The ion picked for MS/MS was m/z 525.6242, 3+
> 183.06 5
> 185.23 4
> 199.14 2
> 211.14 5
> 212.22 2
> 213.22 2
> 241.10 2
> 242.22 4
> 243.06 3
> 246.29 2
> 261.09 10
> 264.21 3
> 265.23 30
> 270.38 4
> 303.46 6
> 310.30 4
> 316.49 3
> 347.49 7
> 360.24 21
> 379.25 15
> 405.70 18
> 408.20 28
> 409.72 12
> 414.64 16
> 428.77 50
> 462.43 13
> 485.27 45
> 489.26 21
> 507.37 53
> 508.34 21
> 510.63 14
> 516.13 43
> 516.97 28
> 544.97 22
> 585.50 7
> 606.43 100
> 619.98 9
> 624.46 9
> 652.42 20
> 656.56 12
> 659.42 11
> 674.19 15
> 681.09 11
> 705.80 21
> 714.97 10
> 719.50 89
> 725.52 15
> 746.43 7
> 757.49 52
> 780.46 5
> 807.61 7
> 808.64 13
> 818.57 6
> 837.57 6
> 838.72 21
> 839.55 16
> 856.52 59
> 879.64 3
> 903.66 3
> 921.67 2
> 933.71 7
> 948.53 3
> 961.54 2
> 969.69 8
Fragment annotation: 246.29 y2, 507.37 y4, 606.43 y5, 719.50 y6, 360.24 y6^2+, 818.57 y7, 409.72 y7^2+, 933.71 y8, 585.50 b5, 757.49 b7, 379.25 b7^2+, 856.52 b8, 428.77 b8^2+, 969.69 b9, 485.27 b9^2+, 714.97 b13^2+, 489.26 y4-H2O, 624.46 b6-H2O, 656.56 b12-H2O^2+, 508.34 y4 M+1
Best match: (cam)-KTANIGDVIVC(cam)TVK
Match confidence: 50%
Alternative assignments: none

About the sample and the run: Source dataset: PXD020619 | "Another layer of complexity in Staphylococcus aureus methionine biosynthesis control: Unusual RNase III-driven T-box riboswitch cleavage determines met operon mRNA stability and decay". The analysed material came from Staphylococcus aureus subsp. aureus str. Newman. Cleaved with trypsin. Fragment m/z values are accurate only to about 0.5.